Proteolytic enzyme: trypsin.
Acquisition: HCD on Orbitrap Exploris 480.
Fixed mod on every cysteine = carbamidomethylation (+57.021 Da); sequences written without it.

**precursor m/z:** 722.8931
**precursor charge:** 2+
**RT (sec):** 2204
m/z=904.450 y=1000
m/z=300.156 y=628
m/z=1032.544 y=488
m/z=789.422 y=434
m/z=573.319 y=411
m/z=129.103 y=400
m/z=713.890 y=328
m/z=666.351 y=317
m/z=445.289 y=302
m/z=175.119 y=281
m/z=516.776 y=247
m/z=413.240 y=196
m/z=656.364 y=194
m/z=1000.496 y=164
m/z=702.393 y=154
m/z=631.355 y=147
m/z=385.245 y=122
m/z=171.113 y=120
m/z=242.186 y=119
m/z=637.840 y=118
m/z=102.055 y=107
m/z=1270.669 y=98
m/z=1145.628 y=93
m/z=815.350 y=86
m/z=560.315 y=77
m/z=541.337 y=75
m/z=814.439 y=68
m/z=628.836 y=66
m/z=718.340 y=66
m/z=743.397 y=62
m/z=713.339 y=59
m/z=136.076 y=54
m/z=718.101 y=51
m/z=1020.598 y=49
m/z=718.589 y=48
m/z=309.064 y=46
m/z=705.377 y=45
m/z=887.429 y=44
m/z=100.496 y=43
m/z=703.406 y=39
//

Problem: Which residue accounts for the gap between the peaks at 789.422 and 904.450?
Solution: For a gap of 115.028, the match is aspartate (D), with residue mass 115.027.

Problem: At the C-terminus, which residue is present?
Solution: Arginine, symbol R.

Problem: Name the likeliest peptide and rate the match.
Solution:
#1 LGELKDSAADAAKR: 0.99

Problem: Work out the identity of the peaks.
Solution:
102.06 → immonium E
171.11 → b2
175.12 → y1
242.19 → internal-LK
300.16 → b3
385.25 → a4
413.24 → b4
445.29 → y4
516.78 → y10++
541.34 → b5
560.32 → y5
573.32 → y11++
628.84 → y12-H2O++
631.36 → y6
637.84 → y12++
656.36 → b6
666.35 → y13++
702.39 → y7
713.89 → precursor-H2O++
743.40 → b7
789.42 → y8
814.44 → b8
887.43 → y9-NH3
904.45 → y9
1000.50 → b10
1032.54 → y10
1145.63 → y11
1270.67 → b13

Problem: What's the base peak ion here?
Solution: Peak at m/z 904.450, assigned y9: the last 9 residues (DSAADAAKR), charge 1+.

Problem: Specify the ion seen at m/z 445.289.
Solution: Ion: y4. m/z: 445.289. Corresponds to the last 4 residues (AAKR), charge 1+.